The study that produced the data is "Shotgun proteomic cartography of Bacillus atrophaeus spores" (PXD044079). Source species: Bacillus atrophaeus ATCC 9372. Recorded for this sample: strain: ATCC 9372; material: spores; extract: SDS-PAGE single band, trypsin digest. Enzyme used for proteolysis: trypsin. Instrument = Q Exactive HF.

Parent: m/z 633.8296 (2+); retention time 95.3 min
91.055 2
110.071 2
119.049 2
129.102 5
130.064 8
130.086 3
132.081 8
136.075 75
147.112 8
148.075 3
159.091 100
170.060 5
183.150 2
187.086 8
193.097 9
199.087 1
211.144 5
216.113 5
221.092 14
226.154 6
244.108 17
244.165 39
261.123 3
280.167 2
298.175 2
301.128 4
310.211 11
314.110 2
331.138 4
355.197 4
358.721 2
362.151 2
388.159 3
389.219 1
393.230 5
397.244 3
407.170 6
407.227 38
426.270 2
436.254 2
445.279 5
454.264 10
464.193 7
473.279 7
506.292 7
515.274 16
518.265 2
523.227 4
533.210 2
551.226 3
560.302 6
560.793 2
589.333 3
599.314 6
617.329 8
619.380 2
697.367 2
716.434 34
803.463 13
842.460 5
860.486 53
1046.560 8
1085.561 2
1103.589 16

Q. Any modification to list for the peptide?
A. No modification to report.

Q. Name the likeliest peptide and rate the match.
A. YGWGSPLVYPK
Match confidence: very strong, 99%

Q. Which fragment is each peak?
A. y1 at 147.112; y2 at 244.165; y3 at 407.227; y4 at 506.292; y5 at 619.380; y6 at 716.434; y6(2+) at 358.721; y7 at 803.463; y8 at 860.486; y9 at 1046.560; y10 at 1103.589; b2 at 221.092; b3 at 407.170; b4 at 464.193; b5 at 551.226; y1-18 at 129.102; y1-17 at 130.086; y2-18 at 226.154; y3-18 at 389.219; y7-18(2+) at 393.230; y9-17(2+) at 515.274; y10-18 at 1085.561; b5-18 at 533.210; a2 at 193.097; a5 at 523.227; internal PL-28 at 183.150; internal PL at 211.144; internal GW-28 at 216.113; internal GW at 244.108; internal YP at 261.123; internal SPL-18 at 280.167; internal SPL at 298.175; internal GWG at 301.128; internal PLV at 310.211; internal WGS at 331.138; internal GSPL at 355.197; internal GWGS at 388.159; internal SPLV at 397.244; imm(Y) at 136.075; imm(W) at 159.091

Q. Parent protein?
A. YugJ (BATR1942_13530, A0ABN3ZCA4), residues 161 to 171.

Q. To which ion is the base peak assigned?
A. It is imm(W) at m/z 159.091: the immonium ion of tryptophan.